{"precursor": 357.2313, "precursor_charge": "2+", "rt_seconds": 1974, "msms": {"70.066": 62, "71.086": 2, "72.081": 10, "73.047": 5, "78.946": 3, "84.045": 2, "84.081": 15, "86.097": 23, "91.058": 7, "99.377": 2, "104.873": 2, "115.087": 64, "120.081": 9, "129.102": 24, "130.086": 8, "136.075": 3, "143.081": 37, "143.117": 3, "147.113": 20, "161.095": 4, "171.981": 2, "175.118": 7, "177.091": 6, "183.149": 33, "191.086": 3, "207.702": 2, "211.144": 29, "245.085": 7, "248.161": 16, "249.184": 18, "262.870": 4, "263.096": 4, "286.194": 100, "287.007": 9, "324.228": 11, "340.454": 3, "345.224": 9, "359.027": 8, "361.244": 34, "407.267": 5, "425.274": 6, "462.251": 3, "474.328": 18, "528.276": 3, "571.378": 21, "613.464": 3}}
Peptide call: AAPILTK [firm, 99%]
Molecular formula: C33H60N8O9
Calculated mass: 712.4483 Da
Error: -0.4 ppm
Explained intensity: 78%
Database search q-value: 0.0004
Source protein: 6-phosphogluconate dehydrogenase, decarboxylating (BATR1942_18025, A0ABN3ZG45)
Location: 151-157
Order taken from the database: none
Peak annotations: 147.113 y1+ | 248.161 y2+ | 361.244 y3+ | 474.328 y4+ | 571.378 y5+ | 286.194 y5++ | 143.081 b2+ | 129.102 y1-H2O+ | 130.086 y1-NH3+ | 115.087 a2+ | 183.149 int(PI-CO) | 211.144 int(PI) | 324.228 int(PIL) | 425.274 int(PILT) | 70.066 Imm-P | 84.081 Imm-K-NH3 | 86.097 Imm-L/I

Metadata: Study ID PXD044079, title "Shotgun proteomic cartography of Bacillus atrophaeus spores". Taxon: Bacillus atrophaeus ATCC 9372. Peptides were generated by digestion with trypsin. Mass spectrometer used: Q Exactive HF.